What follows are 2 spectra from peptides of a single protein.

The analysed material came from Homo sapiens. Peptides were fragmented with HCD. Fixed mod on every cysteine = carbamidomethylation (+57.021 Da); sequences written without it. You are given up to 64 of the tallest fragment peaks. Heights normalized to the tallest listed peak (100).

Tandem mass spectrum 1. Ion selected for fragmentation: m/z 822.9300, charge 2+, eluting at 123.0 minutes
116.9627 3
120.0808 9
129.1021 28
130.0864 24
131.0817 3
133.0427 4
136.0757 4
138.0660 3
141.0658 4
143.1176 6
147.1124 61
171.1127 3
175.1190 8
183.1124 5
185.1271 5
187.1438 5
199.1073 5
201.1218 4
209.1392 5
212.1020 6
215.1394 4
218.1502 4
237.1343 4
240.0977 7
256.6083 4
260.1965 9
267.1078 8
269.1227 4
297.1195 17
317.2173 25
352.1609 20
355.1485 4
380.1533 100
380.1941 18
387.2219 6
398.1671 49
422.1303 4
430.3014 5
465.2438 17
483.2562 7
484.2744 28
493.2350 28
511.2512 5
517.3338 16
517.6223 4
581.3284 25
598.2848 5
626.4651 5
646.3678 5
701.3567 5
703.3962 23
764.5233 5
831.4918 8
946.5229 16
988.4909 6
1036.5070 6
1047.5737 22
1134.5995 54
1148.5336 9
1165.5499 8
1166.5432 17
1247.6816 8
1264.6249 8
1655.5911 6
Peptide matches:
1) (-17.03)-QGAGTLSTDKGESLGIK [90%]
Ions assigned: 147.1124 is y(1)+; 260.1965 is y(2)+; 317.2173 is y(3)+; 430.3014 is y(4)+; 517.3338 is y(5)+; 703.3962 is y(7)+; 831.4918 is y(8)+; 946.5229 is y(9)+; 1047.5737 is y(10)+; 1134.5995 is y(11)+; 1247.6816 is y(12)+; 240.0977 is b(3)+; 297.1195 is b(4)+; 398.1671 is b(5)+; 511.2512 is b(6)+; 598.2848 is b(7)+; 129.1021 is y(1)-H2O+; 130.0864 is y(1)-NH3+; 380.1533 is b(5)-H2O+; 493.2350 is b(6)-H2O+; 141.0658 is a(2)+; 212.1020 is a(3)+; 269.1227 is a(4)+; 483.2562 is a(6)+; 143.1176 is int(LG-CO); 171.1127 is int(LG); 183.1124 is int(LS-H2O); 187.1438 is int(TL-CO); 201.1218 is int(LS); 215.1394 is int(TL)

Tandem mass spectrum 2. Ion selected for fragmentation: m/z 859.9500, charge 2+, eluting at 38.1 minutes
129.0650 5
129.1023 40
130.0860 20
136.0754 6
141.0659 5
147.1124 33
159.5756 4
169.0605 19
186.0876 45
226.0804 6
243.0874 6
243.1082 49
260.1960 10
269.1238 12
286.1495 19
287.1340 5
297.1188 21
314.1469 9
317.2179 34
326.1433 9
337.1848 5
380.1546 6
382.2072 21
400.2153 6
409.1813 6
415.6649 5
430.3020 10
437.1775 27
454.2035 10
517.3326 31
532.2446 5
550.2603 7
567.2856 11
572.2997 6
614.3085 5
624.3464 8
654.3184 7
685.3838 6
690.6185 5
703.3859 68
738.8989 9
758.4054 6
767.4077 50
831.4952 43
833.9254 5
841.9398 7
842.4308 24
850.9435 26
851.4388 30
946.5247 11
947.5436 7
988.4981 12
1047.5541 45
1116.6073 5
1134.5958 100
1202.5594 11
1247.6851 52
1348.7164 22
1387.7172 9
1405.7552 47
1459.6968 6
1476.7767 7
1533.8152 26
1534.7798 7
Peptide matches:
1) GQGAGTLSTDKGESLGIK [99%]
Ions assigned: 147.1124 is y(1)+; 260.1960 is y(2)+; 317.2179 is y(3)+; 430.3020 is y(4)+; 517.3326 is y(5)+; 703.3859 is y(7)+; 831.4952 is y(8)+; 946.5247 is y(9)+; 1047.5541 is y(10)+; 1134.5958 is y(11)+; 1247.6851 is y(12)+; 624.3464 is y(12)++; 1348.7164 is y(13)+; 1405.7552 is y(14)+; 1476.7767 is y(15)+; 738.8989 is y(15)++; 1533.8152 is y(16)+; 767.4077 is y(16)++; 186.0876 is b(2)+; 243.1082 is b(3)+; 314.1469 is b(4)+; 1202.5594 is b(13)+; 1459.6968 is b(16)+; 129.1023 is y(1)-H2O+; 130.0860 is y(1)-NH3+; 685.3838 is y(7)-H2O+; 1116.6073 is y(11)-H2O+; 1387.7172 is y(14)-H2O+; 758.4054 is y(16)-H2O++; 169.0605 is b(2)-NH3+; 226.0804 is b(3)-NH3+; 297.1188 is b(4)-NH3+; 454.2035 is b(6)-H2O+; 567.2856 is b(7)-H2O+; 654.3184 is b(8)-H2O+; 286.1495 is a(4)+; 850.9435 is prec-H2O++; 851.4388 is prec-NH3++; 129.0650 is int(GA); 287.1340 is int(GAGT)

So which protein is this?
Cysteine and glycine-rich protein 1 (CSRP1, P21291).

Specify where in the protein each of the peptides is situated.
GQGAGTLSTDKGESLGIK (74-91), QGAGTLSTDKGESLGIK (75-91).

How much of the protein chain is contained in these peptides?
18 of 193 residues; coverage 9%.